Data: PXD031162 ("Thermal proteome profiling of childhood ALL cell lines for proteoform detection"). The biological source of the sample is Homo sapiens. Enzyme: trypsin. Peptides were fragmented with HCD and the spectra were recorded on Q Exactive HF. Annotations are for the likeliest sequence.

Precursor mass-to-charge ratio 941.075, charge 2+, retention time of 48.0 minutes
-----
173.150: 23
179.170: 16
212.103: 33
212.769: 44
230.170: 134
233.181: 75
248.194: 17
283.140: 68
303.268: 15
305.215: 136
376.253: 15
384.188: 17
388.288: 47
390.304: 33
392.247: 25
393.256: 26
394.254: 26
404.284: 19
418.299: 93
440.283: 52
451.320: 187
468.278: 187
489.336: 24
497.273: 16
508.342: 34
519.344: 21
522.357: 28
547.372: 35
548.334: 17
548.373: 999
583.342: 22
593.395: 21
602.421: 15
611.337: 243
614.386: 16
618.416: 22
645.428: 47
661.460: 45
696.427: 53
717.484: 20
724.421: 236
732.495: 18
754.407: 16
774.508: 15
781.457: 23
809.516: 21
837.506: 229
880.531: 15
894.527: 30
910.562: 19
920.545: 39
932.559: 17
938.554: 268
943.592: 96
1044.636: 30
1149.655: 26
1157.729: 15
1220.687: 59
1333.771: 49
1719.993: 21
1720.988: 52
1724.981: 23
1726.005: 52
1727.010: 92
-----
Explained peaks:
451.32 y1 +K[+304.2071]
548.37 y2 +P
661.46 y3 +I
732.50 y4 +A
943.59 y6 +PN
1044.64 y7 +T
1157.73 y8 +L
468.28 b1 +[+304.2071]-Y
611.34 b2 +E[+14.0157]
724.42 b3 +I
837.51 b4 +L
938.55 b5 +T
1149.66 b7 +PN
1220.69 b8 +A
1333.77 b9 +I
920.55 b5-H2O
440.28 a1
583.34 a2
696.43 a3
809.52 a4
910.56 a5
932.56 precursor-NH3^2+
212.10 int. PN
283.14 int. PNA
384.19 int. TPNA
305.22 intact tag
Top hit: [+304.2071]-YE[+14.0157]ILTPNAIPK[+304.2071]
Confidence: high, 90%
Modified residues: a TMTpro tag on the N-terminus, methylation on E2 and a TMTpro tag on K11 | Share of listed intensity explained: 72% | Observed mass: 1880.135 Da | Residues the ladder does not order: P6-N7